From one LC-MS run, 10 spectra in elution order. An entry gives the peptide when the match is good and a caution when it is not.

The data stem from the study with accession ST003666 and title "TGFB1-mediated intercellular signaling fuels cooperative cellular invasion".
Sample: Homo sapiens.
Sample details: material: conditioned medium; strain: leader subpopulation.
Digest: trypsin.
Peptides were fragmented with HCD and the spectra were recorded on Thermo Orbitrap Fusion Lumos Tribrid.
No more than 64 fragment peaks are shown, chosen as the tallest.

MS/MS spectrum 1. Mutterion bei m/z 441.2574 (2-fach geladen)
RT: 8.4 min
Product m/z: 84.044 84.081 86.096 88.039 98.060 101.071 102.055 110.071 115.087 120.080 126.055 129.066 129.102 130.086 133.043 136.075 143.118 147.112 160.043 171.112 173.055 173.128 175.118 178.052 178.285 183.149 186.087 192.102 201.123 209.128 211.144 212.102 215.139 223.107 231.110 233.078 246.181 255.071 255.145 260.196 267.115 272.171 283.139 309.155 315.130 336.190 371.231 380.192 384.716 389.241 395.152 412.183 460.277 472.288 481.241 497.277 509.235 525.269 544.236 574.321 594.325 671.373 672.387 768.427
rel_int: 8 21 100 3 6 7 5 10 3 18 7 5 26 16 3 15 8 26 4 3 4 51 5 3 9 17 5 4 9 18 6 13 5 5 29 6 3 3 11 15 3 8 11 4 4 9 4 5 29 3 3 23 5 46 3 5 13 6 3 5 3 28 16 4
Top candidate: IPPNAELK
ID confidence: secure, 99%
Assignments:
| m/z | ion |
|---|---|
| 84.044 | immonium E-H2O |
| 84.081 | immonium K-NH3 |
| 86.096 | immonium L/I |
| 102.055 | immonium E |
| 129.102 | y_1-H2O |
| 130.086 | y_1-NH3 |
| 147.112 | y_1 |
| 183.149 | a_2 |
| 211.144 | b_2 |
| 260.196 | y_2 |
| 283.139 | int. PNA |
| 309.155 | int. PPN |
| 315.130 | int. NAE |
| 336.190 | y_6++ |
| 371.231 | y_3-H2O |
| 380.192 | int. PPNA |
| 384.716 | y_7++ |
| 389.241 | y_3 |
| 412.183 | int. PNAE |
| 460.277 | y_4 |
| 509.235 | int. PPNAE |
| 525.269 | int. PNAEL |
| 574.321 | y_5 |
| 671.373 | y_6 |
| 768.427 | y_7 |

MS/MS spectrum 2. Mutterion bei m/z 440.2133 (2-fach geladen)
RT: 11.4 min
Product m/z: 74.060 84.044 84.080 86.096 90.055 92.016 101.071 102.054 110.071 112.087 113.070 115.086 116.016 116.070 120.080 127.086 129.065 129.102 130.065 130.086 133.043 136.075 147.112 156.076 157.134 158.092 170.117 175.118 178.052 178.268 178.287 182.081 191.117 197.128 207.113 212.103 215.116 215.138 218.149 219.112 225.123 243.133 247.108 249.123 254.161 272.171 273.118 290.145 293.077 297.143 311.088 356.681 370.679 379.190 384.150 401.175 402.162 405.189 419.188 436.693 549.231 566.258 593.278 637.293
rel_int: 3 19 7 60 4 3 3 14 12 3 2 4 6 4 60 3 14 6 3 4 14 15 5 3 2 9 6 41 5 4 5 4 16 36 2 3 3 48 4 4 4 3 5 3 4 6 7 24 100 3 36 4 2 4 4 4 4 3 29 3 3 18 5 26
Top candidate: EIAFEDR
ID confidence: secure, 99%
Assignments:
| m/z | ion |
|---|---|
| 84.044 | immonium E-H2O |
| 86.096 | immonium L/I |
| 102.054 | a_1 |
| 112.087 | immonium R-NH3 |
| 120.080 | immonium F |
| 158.092 | y_1-NH3 |
| 175.118 | y_1 |
| 191.117 | int. AF-CO |
| 215.138 | a_2 |
| 219.112 | int. AF |
| 225.123 | b_2-H2O |
| 243.133 | b_2 |
| 273.118 | y_2-NH3 |
| 290.145 | y_2 |
| 401.175 | y_3-H2O |
| 402.162 | y_3-NH3 |
| 419.188 | y_3 |
| 549.231 | y_4-NH3 |
| 566.258 | y_4 |
| 637.293 | y_5 |

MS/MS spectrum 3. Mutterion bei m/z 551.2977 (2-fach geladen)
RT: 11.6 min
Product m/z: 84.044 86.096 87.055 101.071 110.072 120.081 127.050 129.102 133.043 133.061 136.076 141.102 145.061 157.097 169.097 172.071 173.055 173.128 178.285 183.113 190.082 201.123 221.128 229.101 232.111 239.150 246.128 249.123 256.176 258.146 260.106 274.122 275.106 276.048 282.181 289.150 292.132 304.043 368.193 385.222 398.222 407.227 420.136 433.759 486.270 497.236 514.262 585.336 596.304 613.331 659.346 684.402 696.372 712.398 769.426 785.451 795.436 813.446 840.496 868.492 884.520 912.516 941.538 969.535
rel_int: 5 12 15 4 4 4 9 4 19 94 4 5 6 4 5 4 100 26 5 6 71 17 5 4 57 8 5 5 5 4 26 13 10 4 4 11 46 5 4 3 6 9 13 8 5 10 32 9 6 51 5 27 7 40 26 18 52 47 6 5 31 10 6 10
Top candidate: no confident match

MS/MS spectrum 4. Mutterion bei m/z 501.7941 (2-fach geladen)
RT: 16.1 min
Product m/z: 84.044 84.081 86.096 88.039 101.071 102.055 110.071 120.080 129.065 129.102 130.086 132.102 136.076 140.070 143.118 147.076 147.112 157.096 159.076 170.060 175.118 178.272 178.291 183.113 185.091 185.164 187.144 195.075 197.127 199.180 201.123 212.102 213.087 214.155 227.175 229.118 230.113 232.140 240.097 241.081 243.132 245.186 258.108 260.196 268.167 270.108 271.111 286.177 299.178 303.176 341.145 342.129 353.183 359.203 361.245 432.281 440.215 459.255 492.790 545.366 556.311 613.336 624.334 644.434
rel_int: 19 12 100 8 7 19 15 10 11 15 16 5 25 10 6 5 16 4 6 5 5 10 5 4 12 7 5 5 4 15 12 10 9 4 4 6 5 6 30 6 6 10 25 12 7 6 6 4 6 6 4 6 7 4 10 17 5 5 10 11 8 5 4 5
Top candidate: QTEVIATLK
ID confidence: secure, 99%
Assignments:
| m/z | ion |
|---|---|
| 84.044 | immonium E-H2O |
| 84.081 | immonium K-NH3 |
| 86.096 | immonium L/I |
| 101.071 | a_1 |
| 102.055 | immonium E |
| 129.102 | y_1-H2O |
| 130.086 | y_1-NH3 |
| 147.112 | y_1 |
| 212.102 | b_2-H2O |
| 213.087 | b_2-NH3 |
| 230.113 | b_2 |
| 260.196 | y_2 |
| 268.167 | int. IAT-H2O |
| 286.177 | int. IAT |
| 341.145 | b_3-H2O |
| 342.129 | b_3-NH3 |
| 361.245 | y_3 |
| 432.281 | y_4 |
| 440.215 | b_4-H2O |
| 492.790 | prec-H2O++ |
| 545.366 | y_5 |
| 624.334 | b_6-H2O |
| 644.434 | y_6 |

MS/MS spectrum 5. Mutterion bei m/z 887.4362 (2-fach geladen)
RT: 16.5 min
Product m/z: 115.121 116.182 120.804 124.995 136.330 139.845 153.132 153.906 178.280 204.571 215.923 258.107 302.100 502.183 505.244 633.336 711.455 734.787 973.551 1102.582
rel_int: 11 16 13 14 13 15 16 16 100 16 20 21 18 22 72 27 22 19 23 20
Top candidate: AADDAEVEIQVKPTC[Carbamidomethyl]K
ID confidence: probable, 90%
Assignments:
| m/z | ion |
|---|---|
| 258.107 | b_3 |
| 505.244 | y_4 |
| 633.336 | y_5 |
| 973.551 | y_8 |
| 1102.582 | y_9 |

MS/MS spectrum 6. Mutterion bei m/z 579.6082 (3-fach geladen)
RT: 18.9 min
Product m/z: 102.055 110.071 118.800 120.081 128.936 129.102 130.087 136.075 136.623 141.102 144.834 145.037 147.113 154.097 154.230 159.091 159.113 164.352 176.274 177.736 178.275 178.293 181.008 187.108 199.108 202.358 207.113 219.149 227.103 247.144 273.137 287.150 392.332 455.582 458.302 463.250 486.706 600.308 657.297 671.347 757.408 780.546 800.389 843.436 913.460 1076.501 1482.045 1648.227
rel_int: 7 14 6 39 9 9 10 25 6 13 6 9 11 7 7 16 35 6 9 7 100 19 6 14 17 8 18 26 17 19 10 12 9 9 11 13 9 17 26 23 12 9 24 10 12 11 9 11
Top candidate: APESFEYIEAHGTGTK
ID confidence: probable, 90%
Assignments:
| m/z | ion |
|---|---|
| 102.055 | immonium E |
| 110.071 | immonium H |
| 120.081 | immonium F |
| 129.102 | y_1-H2O |
| 130.087 | y_1-NH3 |
| 136.075 | immonium Y |
| 141.102 | a_2 |
| 147.113 | y_1 |
| 463.250 | y_5 |
| 600.308 | y_6 |
| 657.297 | b_12-H2O++ |
| 671.347 | y_7 |
| 800.389 | y_8 |

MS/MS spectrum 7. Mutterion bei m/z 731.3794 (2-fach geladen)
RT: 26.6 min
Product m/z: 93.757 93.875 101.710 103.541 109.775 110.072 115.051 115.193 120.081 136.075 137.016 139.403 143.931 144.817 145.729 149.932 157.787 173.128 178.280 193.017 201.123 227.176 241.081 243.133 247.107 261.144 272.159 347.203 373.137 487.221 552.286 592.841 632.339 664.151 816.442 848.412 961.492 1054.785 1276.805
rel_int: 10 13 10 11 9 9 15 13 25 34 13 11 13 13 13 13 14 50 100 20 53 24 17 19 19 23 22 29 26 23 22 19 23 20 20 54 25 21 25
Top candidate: TVATQLSEAVDATR
ID confidence: probable, 90%
Assignments:
| m/z | ion |
|---|---|
| 173.128 | a_2 |
| 201.123 | b_2 |
| 272.159 | b_3 |
| 347.203 | y_3 |
| 632.339 | y_6 |
| 848.412 | y_8 |
| 961.492 | y_9 |

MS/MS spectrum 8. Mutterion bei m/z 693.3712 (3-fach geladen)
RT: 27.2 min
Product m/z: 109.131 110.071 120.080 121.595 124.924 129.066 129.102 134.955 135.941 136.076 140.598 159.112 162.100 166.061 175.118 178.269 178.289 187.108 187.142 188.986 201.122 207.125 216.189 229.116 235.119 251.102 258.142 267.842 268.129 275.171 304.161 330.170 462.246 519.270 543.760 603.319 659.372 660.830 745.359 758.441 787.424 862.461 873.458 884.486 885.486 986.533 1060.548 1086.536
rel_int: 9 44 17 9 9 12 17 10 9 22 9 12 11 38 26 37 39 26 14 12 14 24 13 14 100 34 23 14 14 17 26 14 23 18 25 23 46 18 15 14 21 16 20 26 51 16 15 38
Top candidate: PHPNLHGPEILDVPSTVQK
ID confidence: probable, 90%
Assignments:
| m/z | ion |
|---|---|
| 110.071 | immonium H |
| 129.102 | y_1-H2O |
| 207.125 | a_2 |
| 235.119 | b_2 |
| 258.142 | y_2-NH3 |
| 275.171 | y_2 |
| 462.246 | int. HPNL |
| 603.319 | b_11++ |
| 659.372 | y_6 |
| 660.830 | b_12++ |
| 758.441 | y_7 |
| 873.458 | y_8 |
| 986.533 | y_9 |

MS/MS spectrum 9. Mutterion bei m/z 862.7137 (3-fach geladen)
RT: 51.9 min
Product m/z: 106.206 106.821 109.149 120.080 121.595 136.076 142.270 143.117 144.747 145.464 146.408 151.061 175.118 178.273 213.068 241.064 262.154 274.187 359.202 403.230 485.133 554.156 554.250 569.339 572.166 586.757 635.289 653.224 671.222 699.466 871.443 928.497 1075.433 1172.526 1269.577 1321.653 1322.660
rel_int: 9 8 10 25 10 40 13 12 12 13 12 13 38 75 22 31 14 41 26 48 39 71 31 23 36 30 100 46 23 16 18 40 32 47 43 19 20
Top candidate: C[Pyro-carbamidomethyl]PEDSVLIEGYAPPGEC[Carbamidomethyl]C[Carbamidomethyl]PLPSR
ID confidence: uncertain, 40%
Assignments:
| m/z | ion |
|---|---|
| 136.076 | immonium Y |
| 175.118 | y_1 |
| 213.068 | a_2 |
| 241.064 | b_2 |
| 262.154 | y_2 |
| 359.202 | y_3 |
| 485.133 | b_4 |
| 554.156 | b_5-H2O |
| 569.339 | y_5 |
| 572.166 | b_5 |
| 586.757 | y_10++ |
| 635.289 | y_11++ |
| 653.224 | b_6-H2O |
| 671.222 | b_6 |
| 1172.526 | y_10 |
| 1269.577 | y_11 |

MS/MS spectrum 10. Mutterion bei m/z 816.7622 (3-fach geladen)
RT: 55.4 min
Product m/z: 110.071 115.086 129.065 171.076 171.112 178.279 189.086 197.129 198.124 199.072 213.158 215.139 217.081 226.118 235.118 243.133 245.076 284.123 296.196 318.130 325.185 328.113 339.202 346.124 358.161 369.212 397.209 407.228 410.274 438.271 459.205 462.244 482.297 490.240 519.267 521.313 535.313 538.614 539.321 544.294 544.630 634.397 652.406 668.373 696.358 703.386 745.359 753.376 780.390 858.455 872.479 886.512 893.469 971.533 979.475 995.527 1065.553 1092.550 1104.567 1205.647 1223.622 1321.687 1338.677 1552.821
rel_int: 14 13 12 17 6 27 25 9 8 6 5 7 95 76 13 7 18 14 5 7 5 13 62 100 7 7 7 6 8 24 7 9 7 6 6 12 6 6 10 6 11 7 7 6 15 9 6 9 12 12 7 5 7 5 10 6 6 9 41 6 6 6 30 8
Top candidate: TDELPQLVTLPHPNLHGPEILD
ID confidence: probable, 90%
Assignments:
| m/z | ion |
|---|---|
| 110.071 | immonium H |
| 189.086 | a_2 |
| 199.072 | b_2-H2O |
| 217.081 | b_2 |
| 284.123 | int. GPE |
| 318.130 | a_3 |
| 325.185 | int. PNL |
| 328.113 | b_3-H2O |
| 339.202 | int. LPQ |
| 346.124 | b_3 |
| 358.161 | int. DEL |
| 397.209 | int. GPEI |
| 438.271 | int. PQLV |
| 459.205 | b_4 |
| 462.244 | int. HPNL |
| 519.267 | int. PNLHG |
| 539.321 | int. PQLVT |
| 652.406 | int. PQLVTL |
| 696.358 | int. PHPNLH |
| 780.390 | y_7 |
| 893.469 | y_8 |
| 995.527 | y_18++ |
| 1104.567 | y_10 |
| 1223.622 | y_11-H2O |
| 1338.677 | y_12 |
| 1552.821 | y_14 |